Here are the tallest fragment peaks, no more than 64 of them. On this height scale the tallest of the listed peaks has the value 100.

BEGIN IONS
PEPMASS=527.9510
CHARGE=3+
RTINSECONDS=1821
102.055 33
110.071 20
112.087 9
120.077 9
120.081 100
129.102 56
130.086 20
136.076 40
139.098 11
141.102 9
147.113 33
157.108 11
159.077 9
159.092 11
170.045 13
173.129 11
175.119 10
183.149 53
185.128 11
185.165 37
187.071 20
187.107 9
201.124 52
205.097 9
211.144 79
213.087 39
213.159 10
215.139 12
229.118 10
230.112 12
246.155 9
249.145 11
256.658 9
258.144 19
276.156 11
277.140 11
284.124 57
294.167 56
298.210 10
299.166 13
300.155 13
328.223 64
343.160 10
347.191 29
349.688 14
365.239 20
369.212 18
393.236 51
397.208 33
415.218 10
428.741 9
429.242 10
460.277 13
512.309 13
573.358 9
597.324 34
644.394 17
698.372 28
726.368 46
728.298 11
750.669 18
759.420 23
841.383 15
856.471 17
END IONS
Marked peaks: {"y1 +K": 147.113, "y2 +E": 276.156, "y3 +A": 347.191, "y4 +I": 460.277, "y5 +L": 573.358, "y6 +A": 644.394, "y7 +D": 759.420, "y8 +P": 856.471, "y8++": 428.741, "y11+++ +FGE": 397.208, "b2 +RH": 294.167, "b3 +V": 393.236, "b5 +FG": 597.324, "b5++": 299.166, "b6 +E": 726.368, "y1-H2O": 129.102, "y1-NH3": 130.086, "y2-H2O": 258.144, "b2-NH3": 277.140, "a3": 365.239, "a6": 698.372, "internal GEP": 284.124, "internal ALI": 298.210, "internal DAL": 300.155, "E immonium": 102.055, "H immonium": 110.071, "R-NH3 immonium": 112.087, "F immonium": 120.081}
Peptide call: RHVFGEPDALIAEK
Confidence in the match: 99%
Other candidates: -
Monoisotopic mass: 1580.8311 Da
Precursor mass error: +0.1 ppm
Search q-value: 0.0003
Precursor neutral mass: 1580.831 Da
Residues the ladder does not order: R1-H2, F4-G5

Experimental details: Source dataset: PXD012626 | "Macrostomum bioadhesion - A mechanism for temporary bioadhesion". organism=Macrostomum lignano. Sample conditions: strain: DV1. Digested with trypsin. Instrument: Q Exactive; fragmentation: HCD.